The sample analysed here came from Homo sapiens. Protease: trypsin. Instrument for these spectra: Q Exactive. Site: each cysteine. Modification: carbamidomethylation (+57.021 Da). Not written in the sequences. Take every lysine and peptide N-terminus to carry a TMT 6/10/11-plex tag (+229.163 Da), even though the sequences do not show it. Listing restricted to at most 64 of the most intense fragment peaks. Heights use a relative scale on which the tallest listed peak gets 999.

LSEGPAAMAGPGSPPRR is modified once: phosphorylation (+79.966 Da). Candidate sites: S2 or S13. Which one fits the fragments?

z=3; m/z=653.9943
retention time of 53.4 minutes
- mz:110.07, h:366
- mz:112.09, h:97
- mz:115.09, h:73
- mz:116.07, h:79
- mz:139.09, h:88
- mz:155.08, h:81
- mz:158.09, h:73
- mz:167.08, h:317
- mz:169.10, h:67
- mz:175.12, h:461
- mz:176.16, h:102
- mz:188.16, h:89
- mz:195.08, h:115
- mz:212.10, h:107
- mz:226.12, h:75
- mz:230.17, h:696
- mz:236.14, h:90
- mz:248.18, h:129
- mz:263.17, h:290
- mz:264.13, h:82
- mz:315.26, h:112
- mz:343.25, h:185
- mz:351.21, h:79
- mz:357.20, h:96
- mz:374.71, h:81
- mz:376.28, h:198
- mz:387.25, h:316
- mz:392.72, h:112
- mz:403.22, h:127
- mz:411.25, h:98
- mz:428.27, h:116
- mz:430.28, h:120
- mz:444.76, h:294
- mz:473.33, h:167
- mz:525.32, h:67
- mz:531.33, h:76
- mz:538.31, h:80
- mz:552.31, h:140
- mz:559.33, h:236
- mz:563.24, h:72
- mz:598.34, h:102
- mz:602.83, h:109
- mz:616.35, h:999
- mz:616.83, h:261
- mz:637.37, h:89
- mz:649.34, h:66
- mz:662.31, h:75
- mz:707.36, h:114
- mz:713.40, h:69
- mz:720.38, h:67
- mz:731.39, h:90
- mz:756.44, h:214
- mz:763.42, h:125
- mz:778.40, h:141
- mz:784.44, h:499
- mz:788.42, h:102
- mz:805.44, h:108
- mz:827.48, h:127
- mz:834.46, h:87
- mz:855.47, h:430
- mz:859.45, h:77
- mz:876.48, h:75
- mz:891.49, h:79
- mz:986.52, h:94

b4 at 616.35, b6 at 784.44 and b7 at 855.47 will fit S13 but will not fit S2. The site turns out to be S13: LSEGPAAMAGPGS(ph)PPRR.

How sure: 99%
Ions assigned: 112.09 -> R-NH3 immonium, 155.08 -> internal-GP, 158.09 -> y1-NH3, 169.10 -> internal-PA, 175.12 -> y1, 212.10 -> internal-GPG, 226.12 -> internal-GPA, 230.17 -> whole tag, 263.17 -> y4++, 315.26 -> a1, 343.25 -> b1, 351.21 -> internal-PPR, 374.71 -> y7-H3PO4++, 403.22 -> y8-H3PO4++, 411.25 -> y3-NH3, 428.27 -> y3, 430.28 -> b2, 525.32 -> y4, 531.33 -> a3, 559.33 -> b3, 598.34 -> b4-H2O, 616.35 -> b4, 713.40 -> b5, 756.44 -> a6, 784.44 -> b6, 805.44 -> y8-H3PO4, 827.48 -> a7, 855.47 -> b7, 876.48 -> y9-H3PO4, 986.52 -> b8